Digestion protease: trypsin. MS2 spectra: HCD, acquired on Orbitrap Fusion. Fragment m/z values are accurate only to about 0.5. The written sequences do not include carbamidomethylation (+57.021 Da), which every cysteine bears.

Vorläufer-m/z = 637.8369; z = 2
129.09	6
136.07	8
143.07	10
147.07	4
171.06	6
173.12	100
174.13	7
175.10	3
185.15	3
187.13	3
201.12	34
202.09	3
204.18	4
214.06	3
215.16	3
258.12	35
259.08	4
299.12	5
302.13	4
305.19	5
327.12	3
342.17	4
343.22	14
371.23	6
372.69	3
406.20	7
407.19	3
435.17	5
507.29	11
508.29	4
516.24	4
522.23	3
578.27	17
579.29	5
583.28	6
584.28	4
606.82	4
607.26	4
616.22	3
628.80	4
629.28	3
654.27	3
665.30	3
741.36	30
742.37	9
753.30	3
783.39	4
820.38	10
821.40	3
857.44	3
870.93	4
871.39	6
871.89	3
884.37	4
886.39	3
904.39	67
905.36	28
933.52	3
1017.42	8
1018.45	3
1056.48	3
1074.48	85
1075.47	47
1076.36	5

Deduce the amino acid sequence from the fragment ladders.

Neutral precursor mass: 1273.659 Da, from m/z 637.8369 at charge 2+.

Here is the y series, read from the C-terminus and starting from water plus a proton (19.018):
y1 147.07: +128.05 = K/Q
y2 204.18: +57.11 = G
y3 305.19: +101.01 = T
y4 406.20: +101.01 = T
y5 507.29: +101.09 = T
y6 578.27: +70.98 = A
y7 741.36: +163.09 = Y
y8 904.39: +163.03 = Y
y9 1017.42: +113.03 = L/I
y10 1074.48: +57.06 = G
From the end of the y ladder to the whole peptide (MH+): 200.19 = tentatively A + E, or L/I + S, or T + V, order unknown

Starting from a proton (1.007), the b series reads from the N-terminus:
b2 201.12: +200.11 = tentatively A + E, or L/I + S, or T + V, order unknown
b3 258.12: +57.00 = G
b4 371.23: +113.11 = L/I

These steps get as far as <200.11>GLYYATTTG(K/Q), leaving the gaps open. Each L may be isoleucine.

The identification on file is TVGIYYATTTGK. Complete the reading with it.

- TV: calculated 200.116, observed 200.11
Peptide mass: 1273.655 Da (calculated).

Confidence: almost certain
Interpreted peaks: a2 (173.12), y10 (1074.48), y8 (904.39), y10 iso1 (1075.47), b3 (258.12), b2 (201.12), y7 (741.36), y8 iso1 (905.36), y6 (578.27), a4 (343.22), y5 (507.29), y7 iso1 (742.37), y9 (1017.42), imm. Y (136.07), y4 (406.20), y1-H2O (129.09), b4 (371.23), y6 iso1 (579.29), y3 (305.19), b5-H2O (516.24), y2 (204.18), prec-H2O 2+ (628.80), y5 iso1 (508.29), y1 (147.07), y8-H2O (886.39), y9 iso1 (1018.45), y10-H2O (1056.48), y2-NH3 (187.13)